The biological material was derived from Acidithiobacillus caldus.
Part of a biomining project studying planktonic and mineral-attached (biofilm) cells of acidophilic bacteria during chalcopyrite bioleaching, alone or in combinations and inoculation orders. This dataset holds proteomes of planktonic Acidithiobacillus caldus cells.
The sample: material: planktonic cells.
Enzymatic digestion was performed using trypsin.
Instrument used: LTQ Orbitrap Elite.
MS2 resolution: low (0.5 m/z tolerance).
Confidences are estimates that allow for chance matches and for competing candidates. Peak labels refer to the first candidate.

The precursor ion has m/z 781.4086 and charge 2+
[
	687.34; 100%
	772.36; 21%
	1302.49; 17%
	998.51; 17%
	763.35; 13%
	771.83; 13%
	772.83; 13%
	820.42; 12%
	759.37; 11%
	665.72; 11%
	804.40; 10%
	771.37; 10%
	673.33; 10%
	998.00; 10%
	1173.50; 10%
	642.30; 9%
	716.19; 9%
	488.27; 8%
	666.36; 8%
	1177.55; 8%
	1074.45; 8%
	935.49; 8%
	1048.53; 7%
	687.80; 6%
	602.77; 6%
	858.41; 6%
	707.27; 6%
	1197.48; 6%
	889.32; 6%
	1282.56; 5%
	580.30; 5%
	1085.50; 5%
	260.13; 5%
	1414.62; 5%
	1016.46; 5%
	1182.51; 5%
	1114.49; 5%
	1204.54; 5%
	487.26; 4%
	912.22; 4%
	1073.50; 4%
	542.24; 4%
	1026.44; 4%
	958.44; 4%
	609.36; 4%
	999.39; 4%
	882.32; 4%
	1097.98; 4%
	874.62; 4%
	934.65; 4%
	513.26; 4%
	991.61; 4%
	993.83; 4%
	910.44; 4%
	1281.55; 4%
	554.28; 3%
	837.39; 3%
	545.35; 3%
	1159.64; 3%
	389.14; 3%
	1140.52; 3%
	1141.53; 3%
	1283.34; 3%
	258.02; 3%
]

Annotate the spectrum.
- a3, 258.02
- y2, 260.13
- y3, 389.14
- y4, 488.27
- b6-H2O, 609.36
- y6, 673.33
- y12++, 687.34
- precursor-H2O++, 772.36
- y7, 820.42
- b8, 889.32
- y8, 935.49
- y9, 1048.53
- b10, 1074.45
- y10-H2O, 1159.64
- b11, 1173.50
- y10, 1177.55
- b12, 1302.49

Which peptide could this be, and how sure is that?
STPVELDFGQVEKI
Estimated confidence: near certain, 99%

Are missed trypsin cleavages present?
The missed-cleavage count is 1, with no cut after K13.